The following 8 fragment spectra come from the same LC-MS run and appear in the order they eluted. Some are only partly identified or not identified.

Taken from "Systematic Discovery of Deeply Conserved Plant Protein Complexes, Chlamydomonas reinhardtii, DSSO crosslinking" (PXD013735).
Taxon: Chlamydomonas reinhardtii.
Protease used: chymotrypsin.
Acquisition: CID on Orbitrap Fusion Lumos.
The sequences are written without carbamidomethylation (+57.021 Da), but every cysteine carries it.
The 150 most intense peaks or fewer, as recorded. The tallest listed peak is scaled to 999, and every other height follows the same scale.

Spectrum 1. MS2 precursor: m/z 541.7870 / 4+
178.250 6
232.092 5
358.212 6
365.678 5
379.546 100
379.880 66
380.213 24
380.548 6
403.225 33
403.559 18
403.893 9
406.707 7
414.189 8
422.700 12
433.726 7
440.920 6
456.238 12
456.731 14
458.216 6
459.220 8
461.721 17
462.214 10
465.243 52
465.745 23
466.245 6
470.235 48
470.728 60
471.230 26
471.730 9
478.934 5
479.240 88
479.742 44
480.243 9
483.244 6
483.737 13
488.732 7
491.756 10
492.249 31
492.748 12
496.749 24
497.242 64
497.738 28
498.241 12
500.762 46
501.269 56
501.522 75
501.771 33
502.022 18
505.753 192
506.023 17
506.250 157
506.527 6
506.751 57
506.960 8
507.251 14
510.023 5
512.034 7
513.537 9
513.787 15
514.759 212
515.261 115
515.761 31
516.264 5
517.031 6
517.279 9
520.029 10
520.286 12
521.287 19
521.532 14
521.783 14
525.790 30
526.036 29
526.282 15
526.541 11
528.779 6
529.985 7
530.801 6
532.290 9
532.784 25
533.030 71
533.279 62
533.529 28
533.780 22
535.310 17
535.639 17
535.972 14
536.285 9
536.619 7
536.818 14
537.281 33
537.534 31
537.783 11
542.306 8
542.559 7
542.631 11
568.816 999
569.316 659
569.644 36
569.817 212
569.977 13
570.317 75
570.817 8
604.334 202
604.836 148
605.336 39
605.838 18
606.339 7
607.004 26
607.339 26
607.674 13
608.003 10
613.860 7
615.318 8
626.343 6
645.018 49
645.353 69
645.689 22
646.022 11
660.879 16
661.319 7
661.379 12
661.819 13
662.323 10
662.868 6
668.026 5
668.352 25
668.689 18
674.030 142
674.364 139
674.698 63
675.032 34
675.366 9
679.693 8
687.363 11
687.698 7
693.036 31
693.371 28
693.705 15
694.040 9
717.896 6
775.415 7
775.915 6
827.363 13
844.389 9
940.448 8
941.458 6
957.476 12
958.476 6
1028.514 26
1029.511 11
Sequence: SGSNLRDNLAPVKSKM(ox)QRF
How sure: probable
Mass error: -1.4 ppm
Observed mass: 2163.119 Da
Peptide ends: one end was not made by the enzyme
Residues whose order the peaks leave open: V12-K13, S14-F19
Fragment ions: b3 = 232.092, b7²⁺ = 365.678, y9³⁺ = 379.546, y9³⁺ isotope = 379.880, y9³⁺ 2nd isotope = 380.213, y9³⁺ 3rd isotope = 380.548, y10³⁺ = 403.225, y10³⁺ isotope = 403.559, y10³⁺ 2nd isotope = 403.893, y6²⁺ = 406.707, b8-NH3²⁺ = 414.189, b8²⁺ = 422.700, y11³⁺ = 440.920, b5 = 459.220, b9-H2O²⁺ = 470.235, b9-NH3²⁺ = 470.728, b9-NH3²⁺ isotope = 471.230, b9-NH3²⁺ 2nd isotope = 471.730, y12³⁺ = 478.934, b9²⁺ = 479.240, b9²⁺ isotope = 479.742, b9²⁺ 2nd isotope = 480.243, b10-H2O²⁺ = 505.753, b10²⁺ = 514.759, b10²⁺ isotope = 515.261, b10²⁺ 2nd isotope = 515.761, b10²⁺ 3rd isotope = 516.264, y13³⁺ = 517.279, y18⁴⁺ = 520.029, y8²⁺ = 520.286, p-CH4SO⁴⁺ = 525.790, p-CH4SO⁴⁺ isotope = 526.036, p-CH4SO⁴⁺ 2nd isotope = 526.282, y4-CH4SO = 533.279, y9-CH4SO²⁺ = 536.818, p-H2O⁴⁺ = 537.281, p-NH3⁴⁺ = 537.534, p-NH3⁴⁺ isotope = 537.783, y9²⁺ = 568.816, y9²⁺ isotope = 569.316, y9²⁺ 2nd isotope = 569.817, y9²⁺ 3rd isotope = 570.317, y10²⁺ = 604.334, y10²⁺ isotope = 604.836, y10²⁺ 2nd isotope = 605.336, y10²⁺ 3rd isotope = 605.838, y15³⁺ = 607.004, y15³⁺ isotope = 607.339, y15³⁺ 2nd isotope = 607.674, y15³⁺ 3rd isotope = 608.003, b6 = 615.318, y16³⁺ = 645.018, y16³⁺ isotope = 645.353, y16³⁺ 2nd isotope = 645.689, y16³⁺ 3rd isotope = 646.022, y11²⁺ = 660.879, y5-CH4SO = 661.379, b13-NH3²⁺ = 668.352, y17³⁺ = 674.030, y17³⁺ isotope = 674.364, y17³⁺ 2nd isotope = 674.698, y17³⁺ 3rd isotope = 675.032, y18³⁺ = 693.036, y18³⁺ isotope = 693.371, y18³⁺ 2nd isotope = 693.705, y18³⁺ 3rd isotope = 694.040, y12²⁺ = 717.896, y13²⁺ = 775.415, y13²⁺ isotope = 775.915, b8-NH3 = 827.363, b8 = 844.389, b9-NH3 = 940.448, b9-NH3 isotope = 941.458, b9 = 957.476, b9 isotope = 958.476, b10 = 1028.514, b10 isotope = 1029.511

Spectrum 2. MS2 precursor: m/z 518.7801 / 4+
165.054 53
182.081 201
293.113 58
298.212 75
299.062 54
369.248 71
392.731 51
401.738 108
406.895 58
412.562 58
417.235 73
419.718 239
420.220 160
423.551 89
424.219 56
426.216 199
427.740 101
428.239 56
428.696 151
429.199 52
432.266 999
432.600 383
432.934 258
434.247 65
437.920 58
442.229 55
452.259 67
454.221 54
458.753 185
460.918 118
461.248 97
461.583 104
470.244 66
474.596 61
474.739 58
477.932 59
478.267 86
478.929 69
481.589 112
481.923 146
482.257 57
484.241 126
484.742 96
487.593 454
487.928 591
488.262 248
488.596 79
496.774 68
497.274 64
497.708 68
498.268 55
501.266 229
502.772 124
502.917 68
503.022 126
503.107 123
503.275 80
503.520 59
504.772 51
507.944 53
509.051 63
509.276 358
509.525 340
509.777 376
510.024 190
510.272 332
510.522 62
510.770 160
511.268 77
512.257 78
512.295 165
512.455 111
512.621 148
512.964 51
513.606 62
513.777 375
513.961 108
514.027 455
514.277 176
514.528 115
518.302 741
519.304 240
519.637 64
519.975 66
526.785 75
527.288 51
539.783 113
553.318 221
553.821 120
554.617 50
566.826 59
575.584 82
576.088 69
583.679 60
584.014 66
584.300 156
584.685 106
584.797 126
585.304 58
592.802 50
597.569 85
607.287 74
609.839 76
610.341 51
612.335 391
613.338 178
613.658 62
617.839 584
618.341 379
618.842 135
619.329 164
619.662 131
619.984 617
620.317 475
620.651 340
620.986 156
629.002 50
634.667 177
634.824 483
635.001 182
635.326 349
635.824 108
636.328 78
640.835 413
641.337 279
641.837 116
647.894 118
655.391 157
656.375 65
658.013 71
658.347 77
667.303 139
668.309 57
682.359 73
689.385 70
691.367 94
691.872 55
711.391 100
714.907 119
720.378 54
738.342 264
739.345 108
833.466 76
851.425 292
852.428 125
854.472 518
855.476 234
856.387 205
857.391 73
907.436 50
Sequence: TIKSGTTLTDLSM(ox)DKTKTL selected as M+2
How sure: favoured
Observed mass: 2071.091 Da (M+2 peak)
Fragment ions: b8-H2O²⁺ = 392.731, b8²⁺ = 401.738, y11³⁺ = 423.551, b9²⁺ = 452.259, y8²⁺ = 470.244, b10-NH3²⁺ = 501.266, b10²⁺ = 509.777, p-H2O⁴⁺ = 513.777, p-NH3⁴⁺ = 514.027, p-NH3⁴⁺ isotope = 514.277, p-NH3⁴⁺ 2nd isotope = 514.528, y9²⁺ = 526.785, y9²⁺ isotope = 527.288, y10²⁺ = 584.300, y10²⁺ isotope = 584.797, y10²⁺ 2nd isotope = 585.304, b12²⁺ = 609.839, b12²⁺ isotope = 610.341, y17³⁺ = 619.329, y17³⁺ isotope = 619.662, y11²⁺ = 634.824, y11²⁺ isotope = 635.326, y11²⁺ 2nd isotope = 635.824, y11²⁺ 3rd isotope = 636.328, y12-H2O²⁺ = 682.359, b7 = 689.385, y12²⁺ = 691.367, y12²⁺ isotope = 691.872

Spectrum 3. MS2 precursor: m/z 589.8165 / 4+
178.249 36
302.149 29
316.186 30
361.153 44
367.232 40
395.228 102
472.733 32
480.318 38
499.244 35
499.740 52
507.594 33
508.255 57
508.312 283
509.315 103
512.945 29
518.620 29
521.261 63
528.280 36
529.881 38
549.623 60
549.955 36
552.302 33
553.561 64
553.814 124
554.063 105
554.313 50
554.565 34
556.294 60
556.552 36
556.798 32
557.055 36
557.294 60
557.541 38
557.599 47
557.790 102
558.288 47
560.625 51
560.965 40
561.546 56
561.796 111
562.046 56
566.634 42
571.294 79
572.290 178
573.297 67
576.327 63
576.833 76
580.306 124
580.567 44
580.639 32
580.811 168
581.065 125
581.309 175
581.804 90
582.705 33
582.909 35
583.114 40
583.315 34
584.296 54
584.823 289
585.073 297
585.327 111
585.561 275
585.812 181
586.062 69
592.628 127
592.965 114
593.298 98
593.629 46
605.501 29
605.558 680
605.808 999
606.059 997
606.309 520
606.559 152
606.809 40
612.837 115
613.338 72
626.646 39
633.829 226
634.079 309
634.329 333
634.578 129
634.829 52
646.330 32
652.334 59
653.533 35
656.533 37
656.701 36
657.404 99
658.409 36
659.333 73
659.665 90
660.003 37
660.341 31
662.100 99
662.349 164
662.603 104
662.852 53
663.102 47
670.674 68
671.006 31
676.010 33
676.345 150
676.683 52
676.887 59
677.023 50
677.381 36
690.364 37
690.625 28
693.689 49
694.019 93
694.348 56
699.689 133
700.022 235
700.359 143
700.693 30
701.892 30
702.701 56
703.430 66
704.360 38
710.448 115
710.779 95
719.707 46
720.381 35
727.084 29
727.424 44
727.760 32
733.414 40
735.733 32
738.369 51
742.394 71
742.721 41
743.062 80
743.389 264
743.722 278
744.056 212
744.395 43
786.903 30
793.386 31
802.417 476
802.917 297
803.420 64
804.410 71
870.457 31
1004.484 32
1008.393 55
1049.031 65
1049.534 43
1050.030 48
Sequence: KAEQERNAAIIKAEGESEAAKL
How sure: uncertain
Observed mass: 2355.237 Da
Fragment ions: b10²⁺ = 556.294, b10²⁺ isotope = 556.798, y11-H2O²⁺ = 557.790, y11-H2O²⁺ isotope = 558.288, b16³⁺ = 580.306, b16³⁺ isotope = 580.639, p-NH3⁴⁺ = 585.561, p-NH3⁴⁺ isotope = 585.812, p-NH3⁴⁺ 2nd isotope = 586.062, b11²⁺ = 612.837, b11²⁺ isotope = 613.338, b18³⁺ = 652.334, b19³⁺ = 676.010, b12²⁺ = 676.887, b20³⁺ = 699.689, b20³⁺ isotope = 700.022, b20³⁺ 2nd isotope = 700.359, b20³⁺ 3rd isotope = 700.693, y20³⁺ = 719.707, y21³⁺ = 743.389, y21³⁺ isotope = 743.722, y21³⁺ 2nd isotope = 744.056, y21³⁺ 3rd isotope = 744.395, y8 = 804.410, y10 = 1004.484, b20²⁺ = 1049.031, b20²⁺ isotope = 1049.534, b20²⁺ 2nd isotope = 1050.030

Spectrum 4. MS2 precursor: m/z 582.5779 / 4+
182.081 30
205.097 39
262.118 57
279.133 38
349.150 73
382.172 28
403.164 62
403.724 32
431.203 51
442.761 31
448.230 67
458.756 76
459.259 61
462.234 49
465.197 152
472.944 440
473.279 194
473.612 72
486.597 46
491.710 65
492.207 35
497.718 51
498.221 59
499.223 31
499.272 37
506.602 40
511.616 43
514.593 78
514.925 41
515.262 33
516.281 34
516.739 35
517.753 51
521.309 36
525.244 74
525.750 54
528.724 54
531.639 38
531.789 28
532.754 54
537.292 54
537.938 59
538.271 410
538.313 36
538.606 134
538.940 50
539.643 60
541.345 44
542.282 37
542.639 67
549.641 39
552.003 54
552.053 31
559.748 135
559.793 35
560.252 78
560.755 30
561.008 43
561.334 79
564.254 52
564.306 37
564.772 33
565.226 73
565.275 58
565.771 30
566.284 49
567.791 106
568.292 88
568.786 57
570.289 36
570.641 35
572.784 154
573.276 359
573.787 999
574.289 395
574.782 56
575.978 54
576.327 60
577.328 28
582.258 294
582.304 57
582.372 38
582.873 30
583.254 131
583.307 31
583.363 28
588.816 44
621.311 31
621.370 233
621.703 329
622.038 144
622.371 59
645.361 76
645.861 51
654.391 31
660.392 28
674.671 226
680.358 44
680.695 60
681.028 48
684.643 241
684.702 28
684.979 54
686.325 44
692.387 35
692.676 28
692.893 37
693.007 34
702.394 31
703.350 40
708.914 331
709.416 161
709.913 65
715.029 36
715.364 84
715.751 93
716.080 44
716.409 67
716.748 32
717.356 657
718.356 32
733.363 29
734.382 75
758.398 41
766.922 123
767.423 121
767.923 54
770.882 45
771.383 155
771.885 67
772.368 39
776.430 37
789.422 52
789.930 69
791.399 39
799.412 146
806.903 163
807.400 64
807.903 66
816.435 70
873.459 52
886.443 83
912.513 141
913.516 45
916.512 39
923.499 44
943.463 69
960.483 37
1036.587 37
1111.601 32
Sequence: RKLKPGTQVEAVVEGIRPGEY selected as M+1
How sure: uncertain
Observed mass: 2326.282 Da (M+1 peak)
Fragment ions: y1 = 182.081, y4 = 465.197, b15³⁺ = 531.639, y10²⁺ = 559.793, y5 = 621.311, b17³⁺ = 621.370, b17³⁺ isotope = 621.703, b17³⁺ 2nd isotope = 622.038, b17³⁺ 3rd isotope = 622.371, b12²⁺ = 654.391, b20³⁺ = 715.751, b20³⁺ isotope = 716.080, b20³⁺ 2nd isotope = 716.409, b20³⁺ 3rd isotope = 716.748, y6-NH3 = 717.356, y6-NH3 isotope = 718.356, y6 = 734.382, y7 = 791.399

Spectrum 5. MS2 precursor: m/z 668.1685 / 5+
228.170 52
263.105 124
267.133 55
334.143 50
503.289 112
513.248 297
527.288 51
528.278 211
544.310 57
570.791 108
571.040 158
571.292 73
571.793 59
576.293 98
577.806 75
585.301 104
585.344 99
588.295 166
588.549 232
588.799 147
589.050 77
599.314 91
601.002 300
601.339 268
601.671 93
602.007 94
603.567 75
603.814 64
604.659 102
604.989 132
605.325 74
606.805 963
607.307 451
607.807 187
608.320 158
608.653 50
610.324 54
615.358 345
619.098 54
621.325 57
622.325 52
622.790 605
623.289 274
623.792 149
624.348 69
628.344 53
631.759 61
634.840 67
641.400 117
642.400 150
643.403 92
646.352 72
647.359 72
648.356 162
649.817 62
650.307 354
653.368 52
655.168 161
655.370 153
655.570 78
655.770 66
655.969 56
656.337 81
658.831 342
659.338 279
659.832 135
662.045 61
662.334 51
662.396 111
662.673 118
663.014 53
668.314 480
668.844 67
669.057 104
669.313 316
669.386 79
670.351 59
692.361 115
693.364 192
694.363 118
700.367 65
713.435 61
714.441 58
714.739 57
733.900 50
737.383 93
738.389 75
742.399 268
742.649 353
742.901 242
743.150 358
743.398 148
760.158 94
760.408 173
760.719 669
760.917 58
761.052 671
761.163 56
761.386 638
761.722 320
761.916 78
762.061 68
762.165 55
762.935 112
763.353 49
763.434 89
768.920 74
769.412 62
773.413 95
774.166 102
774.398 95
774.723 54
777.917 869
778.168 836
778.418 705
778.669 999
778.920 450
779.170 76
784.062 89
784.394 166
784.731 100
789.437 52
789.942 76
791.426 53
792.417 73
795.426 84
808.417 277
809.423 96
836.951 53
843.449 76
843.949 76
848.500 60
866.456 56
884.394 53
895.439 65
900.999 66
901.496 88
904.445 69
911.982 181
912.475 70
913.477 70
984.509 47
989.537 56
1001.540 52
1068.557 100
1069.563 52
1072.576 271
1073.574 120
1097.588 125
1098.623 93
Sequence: none found
Observed mass: 3335.806 Da

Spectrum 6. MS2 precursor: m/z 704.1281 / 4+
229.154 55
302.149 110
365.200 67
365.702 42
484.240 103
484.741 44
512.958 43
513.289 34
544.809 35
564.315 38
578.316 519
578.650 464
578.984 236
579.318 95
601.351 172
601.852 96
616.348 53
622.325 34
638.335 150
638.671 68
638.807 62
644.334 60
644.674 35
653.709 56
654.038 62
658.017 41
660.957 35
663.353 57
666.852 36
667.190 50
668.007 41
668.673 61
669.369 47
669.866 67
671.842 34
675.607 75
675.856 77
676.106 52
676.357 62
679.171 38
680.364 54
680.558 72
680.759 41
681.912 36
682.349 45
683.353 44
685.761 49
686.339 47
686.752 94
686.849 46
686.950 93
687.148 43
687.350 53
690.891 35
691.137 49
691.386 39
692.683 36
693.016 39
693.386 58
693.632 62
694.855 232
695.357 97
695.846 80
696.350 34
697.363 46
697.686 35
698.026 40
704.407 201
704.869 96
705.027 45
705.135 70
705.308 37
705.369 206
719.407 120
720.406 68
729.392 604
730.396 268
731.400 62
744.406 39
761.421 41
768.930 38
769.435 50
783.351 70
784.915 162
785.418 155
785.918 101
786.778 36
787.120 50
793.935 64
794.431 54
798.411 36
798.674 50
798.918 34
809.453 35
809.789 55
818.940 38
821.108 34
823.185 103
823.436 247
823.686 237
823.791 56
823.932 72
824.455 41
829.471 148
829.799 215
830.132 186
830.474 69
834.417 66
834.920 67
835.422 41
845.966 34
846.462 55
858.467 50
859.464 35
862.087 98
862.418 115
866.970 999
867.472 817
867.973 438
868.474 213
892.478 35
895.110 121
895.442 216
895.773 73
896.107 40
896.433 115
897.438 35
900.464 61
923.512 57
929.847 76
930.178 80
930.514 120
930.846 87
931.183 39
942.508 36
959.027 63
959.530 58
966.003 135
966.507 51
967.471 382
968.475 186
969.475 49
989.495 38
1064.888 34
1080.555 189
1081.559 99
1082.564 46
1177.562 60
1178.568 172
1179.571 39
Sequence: IPEGEGEALAIPNASDIRKQLKDKGY selected as M+1
How sure: probable
Observed mass: 2812.483 Da (M+1 peak)
Residues whose order the peaks leave open: P2-A8, P12-N13, A14-Q20, L21-Y26
Fragment ions: y15³⁺ = 578.316, y15³⁺ isotope = 578.650, y15³⁺ 2nd isotope = 578.984, y15³⁺ 3rd isotope = 579.318, y25⁴⁺ = 675.607, y25⁴⁺ isotope = 675.856, y25⁴⁺ 2nd isotope = 676.106, y25⁴⁺ 3rd isotope = 676.357, b20³⁺ = 697.363, y13²⁺ = 761.421, b8 = 783.351, y15²⁺ = 866.970, y15²⁺ isotope = 867.472, y15²⁺ 2nd isotope = 867.973, y15²⁺ 3rd isotope = 868.474, b9 = 896.433, b9 isotope = 897.438, y25³⁺ = 900.464, y16²⁺ = 923.512, y17²⁺ = 959.027, y17²⁺ isotope = 959.530, b10 = 967.471, b10 isotope = 968.475, b10 2nd isotope = 969.475, b11 = 1080.555, b11 isotope = 1081.559, b11 2nd isotope = 1082.564

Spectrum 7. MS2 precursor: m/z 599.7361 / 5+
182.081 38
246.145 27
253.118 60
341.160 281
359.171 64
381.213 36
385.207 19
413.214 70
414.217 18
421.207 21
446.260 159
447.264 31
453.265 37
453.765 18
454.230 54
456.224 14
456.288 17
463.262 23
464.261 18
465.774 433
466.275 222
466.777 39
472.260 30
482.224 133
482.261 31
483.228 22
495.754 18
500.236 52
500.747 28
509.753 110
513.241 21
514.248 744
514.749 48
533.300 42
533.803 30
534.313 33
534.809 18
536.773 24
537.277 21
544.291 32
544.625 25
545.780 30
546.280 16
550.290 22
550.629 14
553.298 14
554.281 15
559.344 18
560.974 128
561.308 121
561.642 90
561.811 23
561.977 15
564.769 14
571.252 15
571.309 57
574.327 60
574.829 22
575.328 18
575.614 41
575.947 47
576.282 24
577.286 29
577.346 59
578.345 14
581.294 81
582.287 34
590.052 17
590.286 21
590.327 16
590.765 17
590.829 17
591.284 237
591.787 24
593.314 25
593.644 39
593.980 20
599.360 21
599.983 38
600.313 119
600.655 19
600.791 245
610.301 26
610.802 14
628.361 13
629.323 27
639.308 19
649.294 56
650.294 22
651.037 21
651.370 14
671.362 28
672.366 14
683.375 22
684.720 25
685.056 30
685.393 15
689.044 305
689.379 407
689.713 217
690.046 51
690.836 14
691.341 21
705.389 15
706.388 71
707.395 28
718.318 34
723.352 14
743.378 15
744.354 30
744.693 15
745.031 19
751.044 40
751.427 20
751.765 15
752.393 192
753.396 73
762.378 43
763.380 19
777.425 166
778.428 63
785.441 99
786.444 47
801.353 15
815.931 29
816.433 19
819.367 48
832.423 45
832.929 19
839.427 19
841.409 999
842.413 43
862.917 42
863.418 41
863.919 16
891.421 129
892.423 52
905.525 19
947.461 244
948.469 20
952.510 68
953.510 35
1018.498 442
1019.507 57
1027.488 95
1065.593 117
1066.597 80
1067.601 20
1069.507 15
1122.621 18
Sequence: not identified
Observed mass: 2993.644 Da

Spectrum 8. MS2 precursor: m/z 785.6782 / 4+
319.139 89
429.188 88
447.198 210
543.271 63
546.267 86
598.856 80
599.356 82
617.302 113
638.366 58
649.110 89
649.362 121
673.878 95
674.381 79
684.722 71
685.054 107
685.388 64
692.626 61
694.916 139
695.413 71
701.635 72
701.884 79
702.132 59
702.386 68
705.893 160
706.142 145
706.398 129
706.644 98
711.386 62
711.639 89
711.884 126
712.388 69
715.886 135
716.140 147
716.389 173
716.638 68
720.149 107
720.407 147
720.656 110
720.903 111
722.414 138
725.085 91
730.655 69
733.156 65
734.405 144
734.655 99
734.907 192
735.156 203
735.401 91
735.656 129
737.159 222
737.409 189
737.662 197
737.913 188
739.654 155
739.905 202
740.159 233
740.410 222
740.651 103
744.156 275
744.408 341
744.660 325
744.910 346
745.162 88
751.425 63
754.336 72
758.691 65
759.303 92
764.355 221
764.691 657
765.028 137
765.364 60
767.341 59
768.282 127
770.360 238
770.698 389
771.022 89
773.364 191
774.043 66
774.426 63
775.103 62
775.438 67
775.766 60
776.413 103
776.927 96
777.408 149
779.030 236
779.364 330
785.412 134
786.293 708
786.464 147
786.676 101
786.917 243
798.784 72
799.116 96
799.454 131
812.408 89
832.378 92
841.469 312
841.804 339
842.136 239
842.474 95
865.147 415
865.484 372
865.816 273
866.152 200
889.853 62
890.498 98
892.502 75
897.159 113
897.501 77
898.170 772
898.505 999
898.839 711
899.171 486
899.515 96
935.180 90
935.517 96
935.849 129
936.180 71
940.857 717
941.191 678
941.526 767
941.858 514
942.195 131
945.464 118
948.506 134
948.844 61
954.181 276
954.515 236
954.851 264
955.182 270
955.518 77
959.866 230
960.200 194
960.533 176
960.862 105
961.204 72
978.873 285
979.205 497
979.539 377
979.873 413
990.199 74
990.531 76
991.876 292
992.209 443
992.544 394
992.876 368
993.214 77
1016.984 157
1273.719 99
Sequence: AVKADAGTVKALADKAKAGVADLSAAQAVQGGW selected as M+1
How sure: probable
Observed mass: 3138.684 Da (M+1 peak)
Residues whose order the peaks leave open: A1-V2, K3-A13, D14-K15, A16-D22
Fragment ions: y3 = 319.139, y4-H2O = 429.188, y4 = 447.198, y5 = 546.267, b13²⁺ = 598.856, b13²⁺ isotope = 599.356, y6 = 617.302, b22³⁺ = 684.722, b22³⁺ isotope = 685.054, b22³⁺ 2nd isotope = 685.388, b15²⁺ = 720.407, b15²⁺ isotope = 720.903, b23³⁺ = 722.414, b24³⁺ = 751.425, b25³⁺ = 775.103, b25³⁺ isotope = 775.438, b25³⁺ 2nd isotope = 775.766, b26³⁺ = 798.784, b26³⁺ isotope = 799.116, b26³⁺ 2nd isotope = 799.454, b27³⁺ = 841.469, b27³⁺ isotope = 841.804, b27³⁺ 2nd isotope = 842.136, b27³⁺ 3rd isotope = 842.474, b28³⁺ = 865.147, b28³⁺ isotope = 865.484, b28³⁺ 2nd isotope = 865.816, b28³⁺ 3rd isotope = 866.152, b29³⁺ = 898.170, b29³⁺ isotope = 898.505, b29³⁺ 2nd isotope = 898.839, b29³⁺ 3rd isotope = 899.171, b30³⁺ = 940.857, b30³⁺ isotope = 941.191, b30³⁺ 2nd isotope = 941.526, b30³⁺ 3rd isotope = 941.858, b31³⁺ = 959.866, b31³⁺ isotope = 960.200, b31³⁺ 2nd isotope = 960.533, b31³⁺ 3rd isotope = 960.862, b32³⁺ = 978.873, b32³⁺ isotope = 979.205, b32³⁺ 2nd isotope = 979.539, b32³⁺ 3rd isotope = 979.873, y31³⁺ = 990.199, y31³⁺ isotope = 990.531